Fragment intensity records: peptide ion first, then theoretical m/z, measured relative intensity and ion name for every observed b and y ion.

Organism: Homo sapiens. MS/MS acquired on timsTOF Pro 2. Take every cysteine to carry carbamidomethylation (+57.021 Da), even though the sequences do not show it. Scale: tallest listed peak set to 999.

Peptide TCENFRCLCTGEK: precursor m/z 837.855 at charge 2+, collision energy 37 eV
```
333.177 → 752 "y3"
808.341 → 838 "b6"
968.371 → 730 "b7"
1023.471 → 666 "y8"
1081.455 → 226 "b8"
1284.582 → 881 "y10"
1342.534 → 999 "b10"
```

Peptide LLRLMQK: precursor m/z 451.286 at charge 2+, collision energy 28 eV
```
275.171 → 561 "y2"
383.277 → 999 "b3"
496.361 → 767 "b4"
627.401 → 281 "b5"
675.397 → 561 "y5"
755.460 → 918 "b6"
788.481 → 497 "y6"
```

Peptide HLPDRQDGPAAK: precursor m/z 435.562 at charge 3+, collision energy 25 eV
```
251.150 → 437 "b2"
421.728 → 520 "y8 2+"
431.712 → 425 "b7 2+"
443.261 → 42 "y5"
460.223 → 537 "b8 2+"
479.241 → 479 "y9 2+"
527.767 → 666 "y10 2+"
544.268 → 495 "b10 2+"
558.288 → 75 "y6"
579.786 → 466 "b11 2+"
584.309 → 999 "y11 2+"
619.331 → 279 "b5"
686.347 → 329 "y7"
957.475 → 208 "y9"
1054.528 → 346 "y10"
```